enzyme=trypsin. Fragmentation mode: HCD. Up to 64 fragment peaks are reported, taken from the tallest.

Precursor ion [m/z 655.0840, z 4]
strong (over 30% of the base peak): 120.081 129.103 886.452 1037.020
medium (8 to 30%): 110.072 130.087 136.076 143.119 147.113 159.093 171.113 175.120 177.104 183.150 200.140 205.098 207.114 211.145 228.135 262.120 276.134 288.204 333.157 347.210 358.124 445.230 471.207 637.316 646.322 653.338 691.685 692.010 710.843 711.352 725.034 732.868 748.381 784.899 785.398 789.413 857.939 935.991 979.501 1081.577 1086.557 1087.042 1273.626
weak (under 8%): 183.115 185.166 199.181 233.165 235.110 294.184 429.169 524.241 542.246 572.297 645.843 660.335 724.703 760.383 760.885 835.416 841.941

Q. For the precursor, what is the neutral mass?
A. 2616.307 Da, from (m/z − 1.00728) × 4.

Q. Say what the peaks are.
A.
- y1 +R, 175.120
- y6, 646.322
- y8++ +SR, 445.230
- y12++, 732.868
- y13++ +L, 789.413
- y14++ +H, 857.939
- y14+++, 572.297
- y15++ +G, 886.452
- y16++ +V, 935.991
- y17++ +S, 979.501
- y17+++, 653.338
- y18++ +D, 1037.020
- y18+++, 691.685
- y19++ +V, 1086.557
- y19+++, 724.703
- y20+++ +A, 748.381
- y23+++ +GGF, 835.416
- b2 +LG, 171.113
- b3 +G, 228.135
- b7, 660.335
- y7-NH3, 785.398
- a2, 143.119
- a3, 200.140
- GF-CO internal, 177.104
- GF internal, 205.098
- GGF internal, 262.120
- GFA internal, 276.134
- GGFA internal, 333.157
- imm(H), 110.072
- imm(F), 120.081
- imm(W), 159.093
- y19+++ isotope, 725.034

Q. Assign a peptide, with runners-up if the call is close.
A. LGGFAVDSVGHLFWLESRPTESGR (0.99)

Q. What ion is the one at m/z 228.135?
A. m/z 228.135 corresponds to b3, i.e. the first 3 residues (LGG), charge 1+.